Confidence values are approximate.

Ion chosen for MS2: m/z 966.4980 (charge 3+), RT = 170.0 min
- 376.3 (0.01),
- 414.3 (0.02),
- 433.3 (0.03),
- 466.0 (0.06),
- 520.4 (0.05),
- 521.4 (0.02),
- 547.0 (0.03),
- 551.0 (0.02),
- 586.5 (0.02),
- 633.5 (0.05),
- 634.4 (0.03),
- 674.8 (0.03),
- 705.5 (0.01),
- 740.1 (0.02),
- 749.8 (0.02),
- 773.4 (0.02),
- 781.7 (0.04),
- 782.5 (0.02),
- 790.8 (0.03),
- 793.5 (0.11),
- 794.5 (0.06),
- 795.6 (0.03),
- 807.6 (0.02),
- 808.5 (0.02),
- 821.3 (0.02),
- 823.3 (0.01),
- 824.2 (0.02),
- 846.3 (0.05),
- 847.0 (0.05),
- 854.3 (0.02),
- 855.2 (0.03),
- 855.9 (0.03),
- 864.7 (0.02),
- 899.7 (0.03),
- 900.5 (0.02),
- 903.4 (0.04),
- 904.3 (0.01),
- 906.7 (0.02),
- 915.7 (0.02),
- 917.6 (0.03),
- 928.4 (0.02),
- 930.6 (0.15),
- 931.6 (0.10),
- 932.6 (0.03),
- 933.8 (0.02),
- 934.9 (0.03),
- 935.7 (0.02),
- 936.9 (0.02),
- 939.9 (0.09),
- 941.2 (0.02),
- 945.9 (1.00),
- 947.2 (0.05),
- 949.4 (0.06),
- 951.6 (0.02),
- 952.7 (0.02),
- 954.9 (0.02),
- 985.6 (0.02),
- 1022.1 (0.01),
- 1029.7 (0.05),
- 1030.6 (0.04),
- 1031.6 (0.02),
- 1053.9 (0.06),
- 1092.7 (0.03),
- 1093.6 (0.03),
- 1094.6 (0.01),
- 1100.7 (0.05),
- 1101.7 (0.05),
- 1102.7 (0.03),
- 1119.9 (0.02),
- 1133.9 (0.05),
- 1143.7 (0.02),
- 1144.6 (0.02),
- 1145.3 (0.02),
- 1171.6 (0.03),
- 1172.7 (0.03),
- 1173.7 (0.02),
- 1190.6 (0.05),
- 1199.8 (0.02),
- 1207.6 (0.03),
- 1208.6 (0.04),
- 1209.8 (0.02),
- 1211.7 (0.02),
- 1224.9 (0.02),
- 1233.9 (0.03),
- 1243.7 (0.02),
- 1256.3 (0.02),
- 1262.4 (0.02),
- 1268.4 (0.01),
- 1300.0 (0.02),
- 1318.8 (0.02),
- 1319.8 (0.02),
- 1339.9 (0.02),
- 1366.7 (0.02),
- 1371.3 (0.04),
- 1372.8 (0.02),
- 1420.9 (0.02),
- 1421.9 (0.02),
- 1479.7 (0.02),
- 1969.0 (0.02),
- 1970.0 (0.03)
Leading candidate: (tmt)-ALSGM(ox)C(cam)NIDTGLTFAAVHC(cam)LSGK(tmt)
Chance of being right: 99%
Monoisotopic mass: 2896.4651 Da
Matched intensity: 23%
Cleavages seen: 13 of 22
Protein: Ribonucleases P/MRP protein subunit POP1 (POP1, Q99575)
Protein's organism: Homo sapiens
Order not shown by the fragments: A1-L2, S3-I8, T10-L12, G22-K23
Peaks accounted for: 414.3: b2, 433.3: y2, 520.4: y3, 521.4: y3+i, 633.5: y4, 740.1: b12²⁺, 793.5: y5, 794.5: y5+i, 846.3: y14²⁺, 899.7: b15²⁺, 930.6: y6, 931.6: y6+i, 1029.7: y7, 1092.7: b8, 1100.7: y8, 1171.6: y9, 1207.6: b9, 1318.8: y10, 1319.8: y10+i

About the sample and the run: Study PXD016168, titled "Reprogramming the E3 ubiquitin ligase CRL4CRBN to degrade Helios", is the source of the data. Sample from Homo sapiens. Sample conditions: run type: fraction series; strain: Jurkat; material: cells; health: T-cell acute lymphoblastic leukemia cell line; time: 4 hours; tmt channels: vehicle (DMSO) x3, ALV1 1 µM, ALV2 1 µM; fraction: 15. The protein sample was treated with trypsin for digestion. Note that the data were acquired on Orbitrap Fusion Lumos with CID fragmentation. Fragment masses are of low resolution, good to about 0.5 m/z.